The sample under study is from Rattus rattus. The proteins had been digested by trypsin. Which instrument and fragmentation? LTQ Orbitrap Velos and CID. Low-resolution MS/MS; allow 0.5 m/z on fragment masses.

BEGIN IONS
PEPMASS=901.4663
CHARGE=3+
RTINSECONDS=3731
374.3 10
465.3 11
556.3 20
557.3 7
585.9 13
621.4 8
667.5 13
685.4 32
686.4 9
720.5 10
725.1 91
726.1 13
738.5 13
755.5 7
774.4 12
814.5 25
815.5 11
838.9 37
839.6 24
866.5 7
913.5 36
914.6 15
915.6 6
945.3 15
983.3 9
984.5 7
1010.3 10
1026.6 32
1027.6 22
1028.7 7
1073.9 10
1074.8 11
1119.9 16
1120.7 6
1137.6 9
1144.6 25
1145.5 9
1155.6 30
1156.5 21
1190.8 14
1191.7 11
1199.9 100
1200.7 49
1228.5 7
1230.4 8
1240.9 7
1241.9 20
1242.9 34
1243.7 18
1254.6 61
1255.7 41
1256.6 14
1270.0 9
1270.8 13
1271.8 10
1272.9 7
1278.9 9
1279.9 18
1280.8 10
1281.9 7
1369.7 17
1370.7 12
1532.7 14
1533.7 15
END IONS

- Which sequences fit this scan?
  (itraq8)-C(cam)SSVK(itraq8)YDVEIVEEYFAR 99%

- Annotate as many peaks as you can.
  m/z 556.3: y4+
m/z 685.4: y5+
m/z 814.5: y6+
m/z 913.5: y7+
m/z 1026.6: y8+
m/z 1254.6: y10+
m/z 1369.7: y11+
m/z 1532.7: y12+
m/z 983.3: y13++
m/z 1119.9: y16++
m/z 465.3: b1+
m/z 738.5: b4+
m/z 585.9: b5++
m/z 667.5: b6++
m/z 725.1: b7++
m/z 774.4: b8++
m/z 838.9: b9++
m/z 945.3: b11++
m/z 1137.6: y9-H2O+
m/z 621.4: b3-H2O+
m/z 720.5: b4-H2O+
m/z 1155.6: y9+ or b14++
m/z 557.3: y4+ 13C
m/z 686.4: y5+ 13C
m/z 815.5: y6+ 13C
m/z 914.6: y7+ 13C
m/z 1027.6: y8+ 13C
m/z 1255.7: y10+ 13C
m/z 1370.7: y11+ 13C
m/z 1533.7: y12+ 13C

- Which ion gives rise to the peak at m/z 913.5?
  The identity of the m/z 913.5 peak is y7+: the last 7 residues (VEEYFAR), charge 1+.

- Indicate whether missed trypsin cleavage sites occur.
  Total missed: 1 (after K5).